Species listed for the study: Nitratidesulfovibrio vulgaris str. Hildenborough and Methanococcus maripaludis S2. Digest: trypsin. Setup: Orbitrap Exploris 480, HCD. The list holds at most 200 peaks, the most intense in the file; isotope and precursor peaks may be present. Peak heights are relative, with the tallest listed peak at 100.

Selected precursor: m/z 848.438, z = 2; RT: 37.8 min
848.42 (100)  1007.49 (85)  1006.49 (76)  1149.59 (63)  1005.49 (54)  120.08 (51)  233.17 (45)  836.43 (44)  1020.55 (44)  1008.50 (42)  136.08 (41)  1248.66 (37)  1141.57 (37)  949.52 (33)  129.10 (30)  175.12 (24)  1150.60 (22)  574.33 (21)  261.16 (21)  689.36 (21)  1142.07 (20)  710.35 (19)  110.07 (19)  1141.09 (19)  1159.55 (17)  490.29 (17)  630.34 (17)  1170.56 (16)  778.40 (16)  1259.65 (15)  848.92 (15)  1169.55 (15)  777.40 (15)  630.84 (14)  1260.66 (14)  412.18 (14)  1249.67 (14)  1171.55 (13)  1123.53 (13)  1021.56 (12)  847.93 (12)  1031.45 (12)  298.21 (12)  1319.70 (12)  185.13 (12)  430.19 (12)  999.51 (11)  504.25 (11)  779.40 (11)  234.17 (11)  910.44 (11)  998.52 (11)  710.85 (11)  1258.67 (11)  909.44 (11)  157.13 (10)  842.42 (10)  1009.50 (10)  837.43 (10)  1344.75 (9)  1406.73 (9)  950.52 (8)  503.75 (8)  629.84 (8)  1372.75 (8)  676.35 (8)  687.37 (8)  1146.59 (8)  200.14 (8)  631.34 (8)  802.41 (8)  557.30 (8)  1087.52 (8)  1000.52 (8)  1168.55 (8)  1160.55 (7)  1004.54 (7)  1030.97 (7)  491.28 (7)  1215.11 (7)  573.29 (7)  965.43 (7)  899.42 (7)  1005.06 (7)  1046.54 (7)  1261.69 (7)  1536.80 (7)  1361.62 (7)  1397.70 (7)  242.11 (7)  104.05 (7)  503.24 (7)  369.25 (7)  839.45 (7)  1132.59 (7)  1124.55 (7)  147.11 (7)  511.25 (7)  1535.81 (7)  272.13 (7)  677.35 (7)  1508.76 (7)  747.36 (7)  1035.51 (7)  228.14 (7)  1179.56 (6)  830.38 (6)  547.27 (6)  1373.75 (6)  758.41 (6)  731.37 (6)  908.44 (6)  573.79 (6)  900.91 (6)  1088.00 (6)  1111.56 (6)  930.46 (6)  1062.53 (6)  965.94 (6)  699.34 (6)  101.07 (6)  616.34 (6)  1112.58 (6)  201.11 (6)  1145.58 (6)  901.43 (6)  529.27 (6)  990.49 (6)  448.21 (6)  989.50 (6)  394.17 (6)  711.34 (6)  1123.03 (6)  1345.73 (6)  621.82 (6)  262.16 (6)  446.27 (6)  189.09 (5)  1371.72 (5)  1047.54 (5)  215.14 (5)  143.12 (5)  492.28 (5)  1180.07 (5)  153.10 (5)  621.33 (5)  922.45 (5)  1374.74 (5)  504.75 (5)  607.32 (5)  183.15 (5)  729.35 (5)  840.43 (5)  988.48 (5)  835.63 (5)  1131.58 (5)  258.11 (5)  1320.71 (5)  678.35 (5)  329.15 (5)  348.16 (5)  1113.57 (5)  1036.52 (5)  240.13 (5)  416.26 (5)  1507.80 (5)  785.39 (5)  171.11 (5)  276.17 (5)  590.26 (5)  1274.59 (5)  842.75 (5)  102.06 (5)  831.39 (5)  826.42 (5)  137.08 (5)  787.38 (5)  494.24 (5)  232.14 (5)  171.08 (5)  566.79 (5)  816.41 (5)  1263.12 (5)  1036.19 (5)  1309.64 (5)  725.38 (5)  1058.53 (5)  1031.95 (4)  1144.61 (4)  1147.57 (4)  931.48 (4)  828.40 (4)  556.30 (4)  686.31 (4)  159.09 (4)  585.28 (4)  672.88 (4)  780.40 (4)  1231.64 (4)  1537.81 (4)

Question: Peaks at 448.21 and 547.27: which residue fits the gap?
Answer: The peaks are 99.06 apart, matching valine (V) with residue mass 99.07.

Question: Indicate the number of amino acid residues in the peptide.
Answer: The peptide has 16 residues.

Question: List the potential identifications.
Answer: TSTSAVEALFDQGLTR, high, 99%

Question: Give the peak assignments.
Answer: 1149.59 -> y10, 120.08 -> imm(F), 836.43 -> y7, 1020.55 -> y9, 1248.66 -> y11, 949.52 -> y8, 175.12 -> y1, 1150.60 -> y10 isotope, 574.33 -> y5, 689.36 -> y6, 1249.67 -> y11 isotope, 1021.56 -> y9 isotope, 1319.70 -> y12, 430.19 -> b5-H2O, 504.25 -> internal-LFDQ, 842.42 -> b9-H2O, 837.43 -> y7 isotope, 1406.73 -> y13, 950.52 -> y8 isotope, 557.30 -> y5-NH3, 1132.59 -> y10-H2O isotope, 272.13 -> b3-H2O, 547.27 -> b6, 101.07 -> imm(Q), 529.27 -> b6-H2O, 448.21 -> b5, 989.50 -> b10-H2O, 446.27 -> y4, 189.09 -> b2, 1131.58 -> y10-H2O, 1320.71 -> y12 isotope, 276.17 -> y2, 102.06 -> imm(E), 171.08 -> b2-H2O, 566.79 -> y10-NH3++, 1231.64 -> y11-NH3
Looks chimeric with: LFGTDGLRGQVNIYPMTADMALR, charge 3, m/z 847.11; its peaks: 261.16 -> b2, 490.29 -> y4, 676.35 -> y6, 777.40 -> y7, 908.44 -> y8, 1005.49 -> y9, 1144.61 -> b11, 1168.55 -> y10